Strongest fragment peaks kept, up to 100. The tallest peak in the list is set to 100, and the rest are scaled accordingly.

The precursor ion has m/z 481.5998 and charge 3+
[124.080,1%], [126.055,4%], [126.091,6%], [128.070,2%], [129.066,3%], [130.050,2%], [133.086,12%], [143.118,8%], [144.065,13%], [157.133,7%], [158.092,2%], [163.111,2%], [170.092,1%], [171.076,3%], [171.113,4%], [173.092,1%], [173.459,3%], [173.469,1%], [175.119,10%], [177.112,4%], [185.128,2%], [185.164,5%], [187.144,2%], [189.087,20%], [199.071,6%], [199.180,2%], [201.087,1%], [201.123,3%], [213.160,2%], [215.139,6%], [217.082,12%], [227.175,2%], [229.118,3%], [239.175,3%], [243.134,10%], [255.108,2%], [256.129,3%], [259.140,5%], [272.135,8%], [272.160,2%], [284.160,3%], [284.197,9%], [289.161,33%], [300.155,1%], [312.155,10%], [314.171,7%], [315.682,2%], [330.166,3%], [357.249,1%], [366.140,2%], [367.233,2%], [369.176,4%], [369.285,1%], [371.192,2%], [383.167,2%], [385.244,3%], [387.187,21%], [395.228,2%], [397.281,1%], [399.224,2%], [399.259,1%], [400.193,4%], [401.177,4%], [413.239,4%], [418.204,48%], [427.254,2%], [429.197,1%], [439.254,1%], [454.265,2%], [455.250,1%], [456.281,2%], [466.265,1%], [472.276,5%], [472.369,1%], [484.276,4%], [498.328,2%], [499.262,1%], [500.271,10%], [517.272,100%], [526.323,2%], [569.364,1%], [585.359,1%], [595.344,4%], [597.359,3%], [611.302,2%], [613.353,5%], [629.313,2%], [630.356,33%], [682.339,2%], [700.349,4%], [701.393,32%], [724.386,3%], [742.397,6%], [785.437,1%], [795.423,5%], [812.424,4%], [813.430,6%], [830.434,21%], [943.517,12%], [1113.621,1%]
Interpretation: DTLGILEAIVENR
Conf.: almost certain
Lower-ranked matches: none found
Mods: none; Monoisotopic mass: 1441.7777 Da; Explained intensity: 82%; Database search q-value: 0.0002
Fragment matches:
143.118	LG-CO internal
157.133	AI-CO internal
158.092	y1-NH3+
171.113	LG internal
173.092	EA-CO internal
175.119	y1+
185.128	AI internal
185.164	IV-CO internal
187.144	TL-CO internal
189.087	a2+
199.071	b2-H2O+
199.180	IL-CO internal
201.087	EA internal
201.123	VE-CO internal
213.160	IV internal
215.139	TL internal
217.082	b2+
227.175	IL internal
229.118	VE internal
243.134	LE internal
259.140	y4++
272.135	y2-NH3+
272.160	TLG internal
284.197	LGI internal
289.161	y2+
312.155	b3-H2O+
314.171	LEA internal
315.682	y5++
330.166	b3+
369.176	b4-H2O+
385.244	TLGI internal
387.187	b4+
397.281	LGIL internal
400.193	y3-H2O+
401.177	y3-NH3+
413.239	GILE internal
418.204	y3+
427.254	ILEA internal
472.276	a5+
499.262	y4-H2O+
500.271	b5+
517.272	y4+
585.359	a6+
595.344	b6-H2O+
613.353	b6+
630.356	y5+
701.393	y6+
724.386	b7-H2O+
742.397	b7+
785.437	a8+
795.423	b8-H2O+
812.424	y7-H2O+
813.430	b8+
830.434	y7+
943.517	y8+
1113.621	y10+

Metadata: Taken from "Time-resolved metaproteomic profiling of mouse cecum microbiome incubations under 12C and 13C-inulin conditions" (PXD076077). enzyme=trypsin. These are HCD spectra acquired on Orbitrap Fusion.